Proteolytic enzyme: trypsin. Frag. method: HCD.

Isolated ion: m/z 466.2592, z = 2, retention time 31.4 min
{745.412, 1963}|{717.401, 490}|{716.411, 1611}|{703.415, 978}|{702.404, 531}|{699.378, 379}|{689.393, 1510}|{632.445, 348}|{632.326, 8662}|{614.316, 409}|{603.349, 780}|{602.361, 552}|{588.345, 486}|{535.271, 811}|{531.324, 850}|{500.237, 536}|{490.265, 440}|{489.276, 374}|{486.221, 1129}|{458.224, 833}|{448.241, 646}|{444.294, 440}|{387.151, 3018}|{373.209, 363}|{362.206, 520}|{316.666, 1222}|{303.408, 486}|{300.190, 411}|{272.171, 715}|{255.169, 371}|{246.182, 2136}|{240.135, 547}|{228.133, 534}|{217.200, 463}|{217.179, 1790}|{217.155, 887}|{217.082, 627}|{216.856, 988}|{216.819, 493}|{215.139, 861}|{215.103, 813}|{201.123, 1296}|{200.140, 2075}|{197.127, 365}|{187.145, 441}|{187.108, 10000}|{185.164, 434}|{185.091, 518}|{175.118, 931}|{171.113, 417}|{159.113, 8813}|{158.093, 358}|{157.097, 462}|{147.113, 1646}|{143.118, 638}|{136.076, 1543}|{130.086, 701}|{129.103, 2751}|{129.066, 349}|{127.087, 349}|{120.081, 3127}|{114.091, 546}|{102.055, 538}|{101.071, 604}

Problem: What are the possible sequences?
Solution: SVIPSSDVK (0.99)

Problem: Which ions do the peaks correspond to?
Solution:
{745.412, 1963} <y7>|{717.401, 490} <unassigned>|{716.411, 1611} <unassigned>|{703.415, 978} <unassigned>|{702.404, 531} <unassigned>|{699.378, 379} <unassigned>|{689.393, 1510} <unassigned>|{632.445, 348} <unassigned>|{632.326, 8662} <y6>|{614.316, 409} <y6-H2O>|{603.349, 780} <unassigned>|{602.361, 552} <unassigned>|{588.345, 486} <unassigned>|{535.271, 811} <y5>|{531.324, 850} <unassigned>|{500.237, 536} <unassigned>|{490.265, 440} <unassigned>|{489.276, 374} <unassigned>|{486.221, 1129} <int PSSDV>|{458.224, 833} <unassigned>|{448.241, 646} <y4>|{444.294, 440} <unassigned>|{387.151, 3018} <int PSSD>|{373.209, 363} <y7^2>|{362.206, 520} <unassigned>|{316.666, 1222} <y6^2>|{303.408, 486} <unassigned>|{300.190, 411} <b3>|{272.171, 715} <unassigned>|{255.169, 371} <unassigned>|{246.182, 2136} <y2>|{240.135, 547} <unassigned>|{228.133, 534} <unassigned>|{217.200, 463} <unassigned>|{217.179, 1790} <unassigned>|{217.155, 887} <unassigned>|{217.082, 627} <unassigned>|{216.856, 988} <unassigned>|{216.819, 493} <unassigned>|{215.139, 861} <unassigned>|{215.103, 813} <int DV>|{201.123, 1296} <unassigned>|{200.140, 2075} <unassigned>|{197.127, 365} <unassigned>|{187.145, 441} <unassigned>|{187.108, 10000} <b2>|{185.164, 434} <unassigned>|{185.091, 518} <int PS>|{175.118, 931} <unassigned>|{171.113, 417} <unassigned>|{159.113, 8813} <a2>|{158.093, 358} <unassigned>|{157.097, 462} <int PS-CO>|{147.113, 1646} <y1>|{143.118, 638} <unassigned>|{136.076, 1543} <unassigned>|{130.086, 701} <y1-NH3>|{129.103, 2751} <y1-H2O>|{129.066, 349} <unassigned>|{127.087, 349} <unassigned>|{120.081, 3127} <unassigned>|{114.091, 546} <unassigned>|{102.055, 538} <unassigned>|{101.071, 604} <unassigned>

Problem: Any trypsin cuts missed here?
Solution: None were missed.